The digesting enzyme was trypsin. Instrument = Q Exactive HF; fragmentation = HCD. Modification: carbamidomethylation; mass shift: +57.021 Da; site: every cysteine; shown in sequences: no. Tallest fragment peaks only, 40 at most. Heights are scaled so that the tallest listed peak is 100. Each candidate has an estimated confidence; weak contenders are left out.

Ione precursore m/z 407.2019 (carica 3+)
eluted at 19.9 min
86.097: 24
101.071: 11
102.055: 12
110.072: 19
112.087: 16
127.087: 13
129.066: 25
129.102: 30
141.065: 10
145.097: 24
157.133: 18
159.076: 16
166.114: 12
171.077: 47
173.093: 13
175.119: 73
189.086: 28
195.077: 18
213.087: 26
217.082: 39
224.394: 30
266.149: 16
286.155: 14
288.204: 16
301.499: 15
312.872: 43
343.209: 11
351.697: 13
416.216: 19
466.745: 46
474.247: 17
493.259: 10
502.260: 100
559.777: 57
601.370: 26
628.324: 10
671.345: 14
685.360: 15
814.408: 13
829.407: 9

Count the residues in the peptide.
The peptide has 10 residues.

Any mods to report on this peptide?
None.

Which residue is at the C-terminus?
It is arginine (R).

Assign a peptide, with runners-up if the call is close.
1. TDATEEELRR (prob. 99%)

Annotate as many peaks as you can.
86.097 Imm-L/I, 102.055 Imm-E, 112.087 Imm-R-NH3, 145.097 int. AT-CO, 166.114 y2++, 173.093 int. AT, 175.119 y1, 189.086 a2, 217.082 b2, 351.697 y5++, 416.216 y6++, 466.745 y7++, 493.259 y8-H2O++, 502.260 y8++, 559.777 y9++, 685.360 y5-NH3, 814.408 y6-NH3

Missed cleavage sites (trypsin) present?
The enzyme failed to cut after R9, giving a count of 1.

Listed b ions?
b2.

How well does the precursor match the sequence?
-0.1 ppm, based on a calculated m/z of 407.2020.